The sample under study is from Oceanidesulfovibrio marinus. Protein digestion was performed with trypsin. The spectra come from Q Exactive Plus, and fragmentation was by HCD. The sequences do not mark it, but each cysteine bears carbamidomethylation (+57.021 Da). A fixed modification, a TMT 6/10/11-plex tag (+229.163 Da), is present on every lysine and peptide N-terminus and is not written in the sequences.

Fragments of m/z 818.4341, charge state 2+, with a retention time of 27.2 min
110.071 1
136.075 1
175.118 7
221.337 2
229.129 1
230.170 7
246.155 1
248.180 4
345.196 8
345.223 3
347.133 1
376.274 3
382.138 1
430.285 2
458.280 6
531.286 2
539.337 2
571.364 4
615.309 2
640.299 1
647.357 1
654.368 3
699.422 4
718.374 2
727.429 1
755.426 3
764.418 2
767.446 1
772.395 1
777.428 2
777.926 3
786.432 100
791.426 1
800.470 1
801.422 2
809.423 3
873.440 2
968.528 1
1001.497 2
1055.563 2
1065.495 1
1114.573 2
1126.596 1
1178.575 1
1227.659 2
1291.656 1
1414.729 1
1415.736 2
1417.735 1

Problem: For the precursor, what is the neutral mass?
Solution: By the relation M = (m/z − 1.00728) × 2, M is 1634.854 Da.

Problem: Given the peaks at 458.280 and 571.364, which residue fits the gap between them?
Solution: Spacing 113.084 -> leucine or isoleucine (L/I), residue mass 113.084.

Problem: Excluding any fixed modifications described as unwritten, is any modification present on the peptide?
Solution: Yes, this peptide carries oxidation on M7.

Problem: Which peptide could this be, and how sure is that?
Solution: DILQTGM(+15.99)TGEVAR
Probability: 99%

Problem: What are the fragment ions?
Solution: 786.432 = parent-CH4SO²⁺; 345.196 = b1; 175.118 = y1; 230.170 = cleaved tag; 458.280 = b2; 571.364 = b3; 699.422 = b4; 345.223 = y3; 809.423 = parent-H2O²⁺; 430.285 = a2; 531.286 = y5; 1227.659 = y12-CH4SO; 615.309 = y6-NH3; 1001.497 = y10-CH4SO; 873.440 = y9-CH4SO; 800.470 = b5; 772.395 = y8-CH4SO; 246.155 = y2; 1178.575 = y11; 229.129 = y2-NH3; 1065.495 = y10

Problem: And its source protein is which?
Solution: Precorrin-3B C(17)-methyltransferase (cobJ, A0ABX6NGY0), residues 50 to 62.